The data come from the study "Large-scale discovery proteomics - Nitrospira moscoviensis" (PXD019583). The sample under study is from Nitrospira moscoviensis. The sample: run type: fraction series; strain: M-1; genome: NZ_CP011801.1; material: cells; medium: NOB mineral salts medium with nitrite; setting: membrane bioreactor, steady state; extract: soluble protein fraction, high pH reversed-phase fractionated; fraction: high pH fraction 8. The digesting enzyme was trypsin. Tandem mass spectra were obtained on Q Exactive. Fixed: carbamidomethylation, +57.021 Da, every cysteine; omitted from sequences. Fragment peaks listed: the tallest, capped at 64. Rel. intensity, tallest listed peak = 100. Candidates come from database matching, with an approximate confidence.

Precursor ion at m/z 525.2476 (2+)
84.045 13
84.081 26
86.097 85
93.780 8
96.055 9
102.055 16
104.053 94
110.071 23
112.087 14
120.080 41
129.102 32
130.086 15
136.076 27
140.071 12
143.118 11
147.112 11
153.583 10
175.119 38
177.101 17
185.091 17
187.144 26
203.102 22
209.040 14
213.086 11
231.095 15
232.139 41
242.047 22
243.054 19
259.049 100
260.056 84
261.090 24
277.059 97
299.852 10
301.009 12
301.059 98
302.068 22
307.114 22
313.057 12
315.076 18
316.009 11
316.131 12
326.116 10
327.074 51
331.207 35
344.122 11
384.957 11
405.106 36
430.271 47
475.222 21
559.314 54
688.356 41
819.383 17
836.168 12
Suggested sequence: ETMEEVVGR (almost certain)
Precursor mass error: -5.0 ppm
Matched intensity: 30%
Source protein: CinA-like protein (cinA, A0A0K2GDC1)
Position in protein: 270-278
Taxon: Nitrospira moscoviensis
Neutral mass: 1048.481 Da
Fragment assignments: immonium E-H2O 84.045, a1 102.055, immonium M 104.053, immonium R-NH3 112.087, y1 175.119, a2 203.102, b2-H2O 213.086, b2 231.095, y2 232.139, y3 331.207, b3-H2O 344.122, y4 430.271, y5 559.314, y6 688.356, y7 819.383